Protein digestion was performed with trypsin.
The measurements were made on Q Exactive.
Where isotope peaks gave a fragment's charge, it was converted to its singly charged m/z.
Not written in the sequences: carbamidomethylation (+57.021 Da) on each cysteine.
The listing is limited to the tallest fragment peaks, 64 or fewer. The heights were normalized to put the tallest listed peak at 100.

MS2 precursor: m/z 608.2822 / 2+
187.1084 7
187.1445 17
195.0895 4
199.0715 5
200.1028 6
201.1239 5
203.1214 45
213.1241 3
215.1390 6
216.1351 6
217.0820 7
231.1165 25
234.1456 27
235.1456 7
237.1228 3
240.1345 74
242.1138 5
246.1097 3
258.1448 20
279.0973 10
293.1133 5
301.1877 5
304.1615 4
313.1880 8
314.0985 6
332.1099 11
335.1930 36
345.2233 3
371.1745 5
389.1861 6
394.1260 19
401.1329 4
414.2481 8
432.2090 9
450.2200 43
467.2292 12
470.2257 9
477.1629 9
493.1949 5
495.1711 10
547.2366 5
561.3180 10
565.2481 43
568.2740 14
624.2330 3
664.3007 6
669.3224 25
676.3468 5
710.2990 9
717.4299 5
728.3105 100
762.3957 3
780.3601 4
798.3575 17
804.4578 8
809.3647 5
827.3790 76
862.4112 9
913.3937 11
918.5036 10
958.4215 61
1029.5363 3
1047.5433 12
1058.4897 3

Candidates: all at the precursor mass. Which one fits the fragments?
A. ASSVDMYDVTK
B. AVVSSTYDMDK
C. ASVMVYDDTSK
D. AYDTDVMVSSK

It's C: ASVMVYDDTSK. Matches (b and y ions) = 1 for A, 0 for B, 9 for C and 1 for D.

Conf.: 0.99
Ions assigned:
234.1456 y2
335.1930 y3
450.2200 y4
565.2481 y5
728.3105 y6
827.3790 y7
958.4215 y8
258.1448 b3
389.1861 b4
216.1351 y2-H2O
432.2090 y4-H2O
547.2366 y5-H2O
710.2990 y6-H2O
809.3647 y7-H2O
240.1345 b3-H2O
371.1745 b4-H2O
187.1084 internal-SV
199.0715 internal-DT-H2O
203.1214 internal-VM-CO
217.0820 internal-DT
231.1165 internal-VM
279.0973 internal-YD
314.0985 internal-DDT-H2O
332.1099 internal-DDT
394.1260 internal-YDD
493.1949 internal-VYDD
495.1711 internal-YDDT